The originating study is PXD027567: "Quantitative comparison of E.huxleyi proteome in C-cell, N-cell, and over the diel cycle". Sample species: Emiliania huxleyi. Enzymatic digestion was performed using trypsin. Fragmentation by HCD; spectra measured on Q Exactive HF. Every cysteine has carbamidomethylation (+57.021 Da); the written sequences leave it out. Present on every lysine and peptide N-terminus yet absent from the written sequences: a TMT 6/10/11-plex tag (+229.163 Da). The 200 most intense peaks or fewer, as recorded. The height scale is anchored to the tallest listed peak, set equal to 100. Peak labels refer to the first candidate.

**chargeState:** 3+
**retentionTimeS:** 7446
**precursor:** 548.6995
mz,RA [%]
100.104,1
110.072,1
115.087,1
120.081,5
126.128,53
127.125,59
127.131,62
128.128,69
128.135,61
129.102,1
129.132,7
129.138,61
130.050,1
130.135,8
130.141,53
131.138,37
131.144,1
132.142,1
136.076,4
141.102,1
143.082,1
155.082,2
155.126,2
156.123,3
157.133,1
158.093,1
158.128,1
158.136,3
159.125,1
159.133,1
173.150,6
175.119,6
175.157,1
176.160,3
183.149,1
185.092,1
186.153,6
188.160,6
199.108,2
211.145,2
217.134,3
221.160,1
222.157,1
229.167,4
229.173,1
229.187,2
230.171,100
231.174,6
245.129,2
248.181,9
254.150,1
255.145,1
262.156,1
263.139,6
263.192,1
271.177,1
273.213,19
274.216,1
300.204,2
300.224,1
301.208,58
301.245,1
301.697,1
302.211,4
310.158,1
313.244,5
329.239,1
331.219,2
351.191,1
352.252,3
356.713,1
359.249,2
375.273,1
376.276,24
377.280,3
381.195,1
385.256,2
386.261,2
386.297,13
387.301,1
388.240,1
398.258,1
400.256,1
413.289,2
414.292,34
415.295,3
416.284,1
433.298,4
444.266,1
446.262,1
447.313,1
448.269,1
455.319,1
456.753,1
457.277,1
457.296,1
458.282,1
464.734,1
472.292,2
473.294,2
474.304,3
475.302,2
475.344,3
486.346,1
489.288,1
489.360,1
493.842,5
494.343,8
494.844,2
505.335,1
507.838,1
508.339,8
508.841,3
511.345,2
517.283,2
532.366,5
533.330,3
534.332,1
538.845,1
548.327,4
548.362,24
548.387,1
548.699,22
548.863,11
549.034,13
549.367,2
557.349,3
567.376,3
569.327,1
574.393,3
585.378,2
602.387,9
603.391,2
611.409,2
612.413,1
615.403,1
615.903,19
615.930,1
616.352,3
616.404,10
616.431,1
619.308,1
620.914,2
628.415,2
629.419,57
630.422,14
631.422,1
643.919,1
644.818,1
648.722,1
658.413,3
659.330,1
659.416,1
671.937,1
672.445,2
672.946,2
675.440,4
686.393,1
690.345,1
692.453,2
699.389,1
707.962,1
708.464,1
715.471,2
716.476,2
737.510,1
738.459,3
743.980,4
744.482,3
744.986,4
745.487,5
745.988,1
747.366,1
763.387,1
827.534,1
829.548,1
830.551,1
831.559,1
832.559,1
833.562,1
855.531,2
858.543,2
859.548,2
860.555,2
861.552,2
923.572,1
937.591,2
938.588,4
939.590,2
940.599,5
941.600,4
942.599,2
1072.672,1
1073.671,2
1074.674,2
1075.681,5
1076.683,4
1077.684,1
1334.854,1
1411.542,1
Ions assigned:
376.276	y1+ +K
475.344	y2+ +V
532.366	y3+ +G
629.419	y4+ +P
493.842	y5++ +K
567.376	y6++ +F
615.903	y7++ +P
672.445	y8++ +L
301.208	b1+ +A
414.292	b2+ +L
511.345	b3+ +P
658.413	b4+ +F
508.339	b5++ +K
585.378	b7++ +PG
359.249	y1-NH3+
611.409	y4-H2O+
273.213	a1+
386.297	a2+
630.422	a4+
548.699	prec+++
155.082	internal PG
183.149	internal LP-CO
211.145	internal LP
217.134	internal PF-CO
245.129	internal PF
254.150	internal PGV
455.319	internal KP
505.335	internal FK
602.387	internal PFK
715.471	internal LPFK
855.531	internal PFKPGV
120.081	imm F
230.171	whole tag
126.128	reporter
127.125	reporter
127.131	reporter
128.128	reporter
128.135	reporter
129.132	reporter
129.138	reporter
130.135	reporter
130.141	reporter
131.138	reporter
131.144	reporter
132.142	reporter iso1
231.174	whole tag iso1
274.216	a1+ iso1
302.211	b1+ iso1
377.280	y1+ iso1
387.301	a2+ iso1
415.295	b2+ iso1
508.841	b5++ iso1
549.034	prec+++ iso1
549.367	prec+++ iso2
603.391	internal PFK iso1
612.413	y4-H2O+ iso1
616.404	y7++ iso1
631.422	a4+ iso1
659.416	b4+ iso1
672.946	y8++ iso1
Best hit: ALPFKPGVK [0.99]
Elemental formula: C71[13C]12H137N14[15N]3O16
Monoisotopic mass: 1643.0743 Da
Precursor error: +1.5 ppm
Share of listed intensity explained: 77%
Bonds covered: 8 of 8
Protein match: Bifunctional phosphoribosylaminoimidazolecarboxamide formyltransferase (EMIHUDRAFT_424199, R1ELN4)
Taxon: Emiliania huxleyi
Neutral mass: 1643.077 Da